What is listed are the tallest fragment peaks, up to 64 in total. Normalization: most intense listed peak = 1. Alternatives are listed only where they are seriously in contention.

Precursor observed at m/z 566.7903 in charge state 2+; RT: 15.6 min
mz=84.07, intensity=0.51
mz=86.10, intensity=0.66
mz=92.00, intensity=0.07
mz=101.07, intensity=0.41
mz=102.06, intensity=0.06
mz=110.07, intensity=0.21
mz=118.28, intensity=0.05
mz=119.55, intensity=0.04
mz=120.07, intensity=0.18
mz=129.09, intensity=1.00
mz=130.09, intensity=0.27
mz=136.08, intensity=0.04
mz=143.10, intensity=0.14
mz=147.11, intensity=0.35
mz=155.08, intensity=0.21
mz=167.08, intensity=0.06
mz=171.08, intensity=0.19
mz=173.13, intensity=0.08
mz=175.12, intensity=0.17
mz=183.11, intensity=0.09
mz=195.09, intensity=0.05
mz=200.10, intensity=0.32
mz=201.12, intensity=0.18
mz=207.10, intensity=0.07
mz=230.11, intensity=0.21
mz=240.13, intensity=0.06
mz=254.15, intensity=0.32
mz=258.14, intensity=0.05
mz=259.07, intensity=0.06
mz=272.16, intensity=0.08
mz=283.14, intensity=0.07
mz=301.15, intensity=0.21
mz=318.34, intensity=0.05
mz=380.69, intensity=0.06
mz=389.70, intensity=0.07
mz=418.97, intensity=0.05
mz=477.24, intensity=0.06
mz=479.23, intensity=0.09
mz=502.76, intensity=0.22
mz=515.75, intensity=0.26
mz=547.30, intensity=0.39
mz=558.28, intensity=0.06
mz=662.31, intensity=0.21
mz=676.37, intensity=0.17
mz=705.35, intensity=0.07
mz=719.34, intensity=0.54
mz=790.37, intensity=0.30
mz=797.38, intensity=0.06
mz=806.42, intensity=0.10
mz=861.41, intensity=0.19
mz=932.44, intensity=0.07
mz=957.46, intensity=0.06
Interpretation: ISAAAGGGAGGSTR - confident, 99%
Formula: C44H77N17O18
Monoisotopic mass: 1131.5632 Da
Mass error: +2.5 ppm
Backbone bonds with an ion: 7 of 13
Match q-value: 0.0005
Precursor neutral mass: 1131.566 Da
Matched peaks:
* 86.10 = immonium L/I
* 719.34 = y9
* 254.15 = b3-H2O
* 200.10 = internal AAG
* 790.37 = y10
* 662.31 = y8
* 301.15 = internal SAAA
* 230.11 = internal SAA
* 861.41 = y11
* 201.12 = b2
* 175.12 = y1
* 183.11 = b2-H2O
* 173.13 = a2
* 272.16 = b3
* 932.44 = y12
* 558.28 = p-NH3^2+
* 477.24 = y5

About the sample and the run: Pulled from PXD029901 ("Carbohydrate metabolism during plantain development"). The sample was taken from Musa AAB Group. Conditions of this sample: material: fruit pulp; extract: phenol extraction, ammonium acetate precipitation, tryptic digest. Digestion protease: trypsin. Measured on Q Exactive.